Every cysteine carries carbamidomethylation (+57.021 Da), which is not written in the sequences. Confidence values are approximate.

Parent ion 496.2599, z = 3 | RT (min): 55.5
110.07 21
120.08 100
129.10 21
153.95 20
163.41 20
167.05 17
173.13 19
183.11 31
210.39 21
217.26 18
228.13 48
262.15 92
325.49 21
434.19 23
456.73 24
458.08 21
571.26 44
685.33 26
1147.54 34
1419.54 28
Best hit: LNLFSLDLHGDSR, fairly confident, 90%
Mods: none
Elemental formula: C65H103N19O21
Calculated mass: 1485.7576 Da
Neutral mass: 1485.758 Da
Explained peaks: 120.08 (imm F) | 262.15 (y2) | 228.13 (b2) | 571.26 (y5) | 456.73 (y8^2) | 434.19 (y4) | 110.07 (imm H)

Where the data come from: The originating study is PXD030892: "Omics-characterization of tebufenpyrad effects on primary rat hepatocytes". Taxonomy: Rattus norvegicus. Experimental condition: treatment: vehicle (DMSO); dose: 0 µM (1% DMSO); time: 24 h. The digesting enzyme was trypsin. The mass spectrometer was Q Exactive.